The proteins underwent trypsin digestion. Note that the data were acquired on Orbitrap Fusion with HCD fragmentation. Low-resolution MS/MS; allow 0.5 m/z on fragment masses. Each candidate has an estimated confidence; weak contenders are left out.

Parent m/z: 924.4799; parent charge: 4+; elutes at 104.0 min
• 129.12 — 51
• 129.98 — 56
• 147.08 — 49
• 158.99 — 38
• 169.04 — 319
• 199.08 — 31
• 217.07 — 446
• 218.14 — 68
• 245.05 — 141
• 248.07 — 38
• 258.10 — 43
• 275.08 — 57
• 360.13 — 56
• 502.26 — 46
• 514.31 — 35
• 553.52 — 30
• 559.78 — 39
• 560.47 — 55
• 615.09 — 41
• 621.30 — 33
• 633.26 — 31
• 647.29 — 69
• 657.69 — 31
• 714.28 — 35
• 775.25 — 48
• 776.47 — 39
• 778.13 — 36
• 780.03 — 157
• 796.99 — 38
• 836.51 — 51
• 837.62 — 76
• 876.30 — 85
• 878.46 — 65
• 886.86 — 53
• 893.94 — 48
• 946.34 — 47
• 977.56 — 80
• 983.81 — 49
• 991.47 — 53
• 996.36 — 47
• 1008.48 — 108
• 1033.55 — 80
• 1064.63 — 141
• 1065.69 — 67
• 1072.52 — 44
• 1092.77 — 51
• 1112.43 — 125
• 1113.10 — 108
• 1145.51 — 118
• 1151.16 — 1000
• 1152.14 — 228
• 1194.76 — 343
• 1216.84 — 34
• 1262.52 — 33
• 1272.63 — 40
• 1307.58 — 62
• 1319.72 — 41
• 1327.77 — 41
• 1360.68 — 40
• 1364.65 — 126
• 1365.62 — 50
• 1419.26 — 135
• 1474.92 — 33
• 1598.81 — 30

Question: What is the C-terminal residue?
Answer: Residue: lysine (K).

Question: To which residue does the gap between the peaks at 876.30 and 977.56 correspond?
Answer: Peak-to-peak difference 101.26; matches threonine (T), residue mass 101.05.

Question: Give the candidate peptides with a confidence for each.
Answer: LMDGSEILSLLESARKPTEFIGGVSSTTQSWVQK [almost certain]

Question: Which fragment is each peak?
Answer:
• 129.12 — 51 ?
• 129.98 — 56 y1-NH3
• 147.08 — 49 y1
• 158.99 — 38 immonium W
• 169.04 — 319 ?
• 199.08 — 31 ?
• 217.07 — 446 a2
• 218.14 — 68 ?
• 245.05 — 141 b2
• 248.07 — 38 ?
• 258.10 — 43 y2-NH3
• 275.08 — 57 y2
• 360.13 — 56 b3
• 502.26 — 46 ?
• 514.31 — 35 ?
• 553.52 — 30 ?
• 559.78 — 39 ?
• 560.47 — 55 ?
• 615.09 — 41 b6-H2O
• 621.30 — 33 ?
• 633.26 — 31 b6
• 647.29 — 69 y5
• 657.69 — 31 ?
• 714.28 — 35 ?
• 775.25 — 48 y6
• 776.47 — 39 ?
• 778.13 — 36 ?
• 780.03 — 157 ?
• 796.99 — 38 ?
• 836.51 — 51 ?
• 837.62 — 76 ?
• 876.30 — 85 y7
• 878.46 — 65 ?
• 886.86 — 53 ?
• 893.94 — 48 ?
• 946.34 — 47 b9
• 977.56 — 80 y8
• 983.81 — 49 ?
• 991.47 — 53 ?
• 996.36 — 47 ?
• 1008.48 — 108 ?
• 1033.55 — 80 ?
• 1064.63 — 141 y29^3 or y9
• 1065.69 — 67 ?
• 1072.52 — 44 ?
• 1092.77 — 51 ?
• 1112.43 — 125 y31^3
• 1113.10 — 108 ?
• 1145.51 — 118 ?
• 1151.16 — 1000 y32^3
• 1152.14 — 228 ?
• 1194.76 — 343 b22^2
• 1216.84 — 34 ?
• 1262.52 — 33 ?
• 1272.63 — 40 b24^2
• 1307.58 — 62 y12
• 1319.72 — 41 ?
• 1327.77 — 41 ?
• 1360.68 — 40 a13
• 1364.65 — 126 y13
• 1365.62 — 50 y13 isotope
• 1419.26 — 135 ?
• 1474.92 — 33 ?
• 1598.81 — 30 b15-NH3

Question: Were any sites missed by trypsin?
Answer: The chain stayed uncut after R15, which makes 1.

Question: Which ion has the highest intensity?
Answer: You are looking at y32^3 at m/z 1151.16, which corresponds to the last 32 residues (DGSEILSLLESARKPTEFIGGVSSTTQSWVQK), charge 3+.